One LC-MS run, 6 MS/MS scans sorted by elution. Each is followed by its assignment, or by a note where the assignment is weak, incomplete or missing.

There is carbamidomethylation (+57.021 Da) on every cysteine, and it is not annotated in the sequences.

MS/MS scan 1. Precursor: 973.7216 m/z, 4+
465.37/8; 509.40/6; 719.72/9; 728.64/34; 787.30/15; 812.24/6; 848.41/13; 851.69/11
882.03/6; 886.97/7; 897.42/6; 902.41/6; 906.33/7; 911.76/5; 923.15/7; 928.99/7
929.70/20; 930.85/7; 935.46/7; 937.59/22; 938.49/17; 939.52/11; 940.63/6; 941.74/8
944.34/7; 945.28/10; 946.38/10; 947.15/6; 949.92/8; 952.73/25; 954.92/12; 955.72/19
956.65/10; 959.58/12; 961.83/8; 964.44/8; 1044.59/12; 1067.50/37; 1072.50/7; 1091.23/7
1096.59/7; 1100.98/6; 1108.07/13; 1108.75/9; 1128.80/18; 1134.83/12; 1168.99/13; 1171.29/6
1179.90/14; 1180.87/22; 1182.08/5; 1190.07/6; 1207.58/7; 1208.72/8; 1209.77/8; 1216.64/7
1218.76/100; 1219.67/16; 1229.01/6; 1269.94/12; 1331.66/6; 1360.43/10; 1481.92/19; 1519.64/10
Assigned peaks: 929.70 y8, 465.37 y8++, 1044.59 y9, 728.64 y13++, 1067.50 y19++, 787.30 b7, 902.41 b8, 1168.99 b21++, 1218.76 b22++, 1331.66 b24++, 1360.43 b25++, 949.92 b26+++, 1481.92 b27++, 1134.83 b31+++, 930.85 y8 iso1
Leading candidate: VTVEDENDHTPTFGNTHLSLEVPEGQDPQTLTTLR at M+1, 0.85
Order not fixed by the main ion series: V1-N7, H9-T16, H17-E21, P23-E24, P28-L31, T32-R35

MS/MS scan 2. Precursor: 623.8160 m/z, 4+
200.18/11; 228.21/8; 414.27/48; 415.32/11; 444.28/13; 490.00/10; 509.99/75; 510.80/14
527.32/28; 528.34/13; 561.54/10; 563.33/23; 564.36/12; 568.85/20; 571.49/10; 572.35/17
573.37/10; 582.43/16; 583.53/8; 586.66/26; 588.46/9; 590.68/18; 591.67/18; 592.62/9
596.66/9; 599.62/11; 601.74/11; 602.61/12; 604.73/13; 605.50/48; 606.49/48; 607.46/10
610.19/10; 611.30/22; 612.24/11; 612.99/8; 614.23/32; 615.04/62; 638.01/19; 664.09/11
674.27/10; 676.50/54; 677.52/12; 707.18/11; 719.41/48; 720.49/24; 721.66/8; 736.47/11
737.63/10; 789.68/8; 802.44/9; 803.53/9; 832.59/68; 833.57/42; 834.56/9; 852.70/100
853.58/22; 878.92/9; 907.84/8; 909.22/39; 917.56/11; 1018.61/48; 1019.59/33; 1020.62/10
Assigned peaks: 563.33 y5, 676.50 y6, 789.68 y7, 878.92 y16++, 586.66 y16+++, 907.84 y17++, 605.50 y17+++, 582.43 b5, 736.47 b7, 414.27 b12+++, 664.09 b13++, 852.70 b16++, 909.22 b17++, 583.53 b5 iso1, 677.52 y6 iso1
Leading candidate: THEDVPGPVGHLSFN(+0.98)DILDTSLK, 0.65 or THEDVPGPVGHLSFNDILDTSLK at M+1, 0.05

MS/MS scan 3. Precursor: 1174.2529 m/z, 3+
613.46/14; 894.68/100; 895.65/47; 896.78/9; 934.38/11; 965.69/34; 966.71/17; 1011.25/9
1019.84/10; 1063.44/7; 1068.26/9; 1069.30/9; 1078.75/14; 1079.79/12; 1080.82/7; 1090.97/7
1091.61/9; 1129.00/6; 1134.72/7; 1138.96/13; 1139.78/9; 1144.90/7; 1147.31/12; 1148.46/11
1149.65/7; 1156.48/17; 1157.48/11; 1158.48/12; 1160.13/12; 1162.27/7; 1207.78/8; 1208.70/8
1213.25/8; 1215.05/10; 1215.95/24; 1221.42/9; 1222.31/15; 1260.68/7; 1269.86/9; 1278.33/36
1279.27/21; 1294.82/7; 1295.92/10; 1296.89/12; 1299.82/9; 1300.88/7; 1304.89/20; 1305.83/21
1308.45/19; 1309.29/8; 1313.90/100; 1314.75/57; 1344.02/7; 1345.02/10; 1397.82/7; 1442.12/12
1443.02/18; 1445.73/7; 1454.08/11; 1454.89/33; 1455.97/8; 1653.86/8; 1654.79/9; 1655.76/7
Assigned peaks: 613.46 y6, 894.68 y9, 965.69 y10, 1078.75 y11, 1207.78 y12, 1294.82 y13, 934.38 y19++, 1215.95 y24++, 1091.61 b9, 1654.79 b14, 1222.31 b22++, 1278.33 b23++, 1313.90 b24++, 1454.89 b27++, 1299.82 y25-H2O++, 1011.25 b18-H2O++, 1213.25 b22-H2O++, 1269.86 b23-H2O++, 1445.73 b27-H2O++, 895.65 y9 iso1, 966.71 y10 iso1, 1079.79 y11 iso1, 1655.76 b14 iso1
Leading candidate: YECANPVAWPHSQ(+0.98)LPSSLSTSELAPALPAVAQK, 0.60 or YECAN(+0.98)PVAWPHSQLPSSLSTSELAPALPAVAQK, 0.10

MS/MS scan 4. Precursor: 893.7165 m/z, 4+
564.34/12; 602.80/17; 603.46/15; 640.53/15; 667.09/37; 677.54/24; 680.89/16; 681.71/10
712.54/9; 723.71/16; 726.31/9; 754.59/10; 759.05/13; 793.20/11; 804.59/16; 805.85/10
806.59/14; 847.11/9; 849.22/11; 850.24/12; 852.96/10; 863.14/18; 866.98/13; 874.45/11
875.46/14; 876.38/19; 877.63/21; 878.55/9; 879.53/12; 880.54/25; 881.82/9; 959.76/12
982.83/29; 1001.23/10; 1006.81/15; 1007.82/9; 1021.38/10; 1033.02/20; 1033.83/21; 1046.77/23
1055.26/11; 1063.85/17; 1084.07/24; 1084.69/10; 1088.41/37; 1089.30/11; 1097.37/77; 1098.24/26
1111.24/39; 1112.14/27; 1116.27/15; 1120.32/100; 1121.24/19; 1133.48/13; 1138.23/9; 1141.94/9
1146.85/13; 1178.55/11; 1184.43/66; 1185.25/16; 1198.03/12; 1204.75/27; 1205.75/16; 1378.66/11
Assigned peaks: 564.34 y4, 677.54 y5, 806.59 y6, 1006.81 y8, 1204.75 y10, 667.09 y11++, 723.71 y12++, 982.83 y16++, 1097.37 y18++, 1146.85 y19++, 1178.55 b10, 640.53 b11++, 1378.66 b12, 804.59 b14++, 1120.32 b19++, 1184.43 b20++, 1088.41 y18-H2O++, 1111.24 b19-H2O++, 1007.82 y8 iso1, 1205.75 y10 iso1
Leading candidate: IASHYYITNDTVQTYNQLLKPTLSEIELFR at M+1, 0.40 or IASHYYITNDTVQ(+0.98)TYNQLLKPTLSEIELFR, 0.25 or IASHYYITNDTVQTYN(+0.98)QLLKPTLSEIELFR, 0.15 or IASHYYITNDTVQTYNQ(+0.98)LLKPTLSEIELFR, 0.05

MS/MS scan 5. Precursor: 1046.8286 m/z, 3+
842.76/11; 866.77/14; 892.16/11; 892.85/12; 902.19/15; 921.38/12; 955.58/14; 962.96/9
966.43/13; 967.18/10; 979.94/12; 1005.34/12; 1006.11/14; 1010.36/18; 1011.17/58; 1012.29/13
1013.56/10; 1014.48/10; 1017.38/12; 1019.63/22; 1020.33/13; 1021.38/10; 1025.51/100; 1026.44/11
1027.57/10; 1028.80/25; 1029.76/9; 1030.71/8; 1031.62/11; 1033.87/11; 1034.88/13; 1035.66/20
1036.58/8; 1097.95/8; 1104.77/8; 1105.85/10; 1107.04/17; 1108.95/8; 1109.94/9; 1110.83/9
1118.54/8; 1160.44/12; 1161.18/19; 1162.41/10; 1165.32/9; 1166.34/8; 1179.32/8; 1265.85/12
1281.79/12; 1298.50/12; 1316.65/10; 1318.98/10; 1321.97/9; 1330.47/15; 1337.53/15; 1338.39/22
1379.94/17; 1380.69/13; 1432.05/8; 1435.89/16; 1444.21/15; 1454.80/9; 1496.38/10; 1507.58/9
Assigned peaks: 1316.65 y10, 1265.85 y21++, 1330.47 y22++, 1379.94 y23++, 955.58 b8, 1454.80 b13, 979.94 b17++, 1496.38 b25++
Leading candidate: HNQVESIFLSAIDM(+15.99)YGHQFCIENLQK at M+1, 0.60 or HNQVESIFLSAIDM(+15.99)YGHQFCIENLQ(+0.98)K, 0.05 or HNQVESIFLSAIDM(+15.99)YGHQFCIEN(+0.98)LQK, 0.05 or HNQVESIFLSAIDM(+15.99)YGHQ(+0.98)FCIENLQK, 0.05

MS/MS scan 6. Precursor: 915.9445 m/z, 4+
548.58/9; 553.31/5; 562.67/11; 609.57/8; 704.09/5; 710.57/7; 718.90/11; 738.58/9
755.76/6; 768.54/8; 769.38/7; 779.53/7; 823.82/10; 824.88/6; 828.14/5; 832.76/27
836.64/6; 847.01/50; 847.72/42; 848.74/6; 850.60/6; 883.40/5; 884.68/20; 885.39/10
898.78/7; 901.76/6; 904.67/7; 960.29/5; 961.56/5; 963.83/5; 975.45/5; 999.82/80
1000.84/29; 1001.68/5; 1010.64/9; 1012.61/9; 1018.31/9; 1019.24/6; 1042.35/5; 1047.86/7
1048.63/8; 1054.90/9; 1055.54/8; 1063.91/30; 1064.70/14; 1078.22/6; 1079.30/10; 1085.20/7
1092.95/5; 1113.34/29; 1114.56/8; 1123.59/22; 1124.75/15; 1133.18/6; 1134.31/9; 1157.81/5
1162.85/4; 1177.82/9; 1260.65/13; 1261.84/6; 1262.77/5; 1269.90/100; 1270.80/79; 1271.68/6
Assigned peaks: 609.57 y5, 738.58 y6, 999.82 y17++, 1063.91 y18++, 1177.82 y20++, 1269.90 y22++, 779.53 b8, 850.60 b9, 1010.64 b10, 1123.59 b11, 562.67 b11++, 718.90 b14++, 768.54 b15++, 832.76 b16++, 823.82 y13++ or b16-H2O++, 1124.75 b11 iso1
Leading candidate: GHALGETLACLPSEVQPAPSLLSQEEWESLFSR with a sodium ion in place of a proton (+21.982 Da) (unlocalised), 0.40

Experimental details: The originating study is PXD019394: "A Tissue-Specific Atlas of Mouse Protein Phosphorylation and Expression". Source organism: Mus musculus. Tissue protein extracts separated by SDS-PAGE (65 µg), gel slices digested in-gel with trypsin; phosphopeptides enriched by SCX fractionation and IMAC; LC-MS/MS on LTQ-Velos-Orbitrap. Experimental condition: run type: fraction series; material: brain; extract: whole proteome, in-gel tryptic digest; fraction: 2. The proteins underwent trypsin digestion. Tandem mass spectra were obtained by CID. The fragment scans are low resolution (about ±0.5 m/z).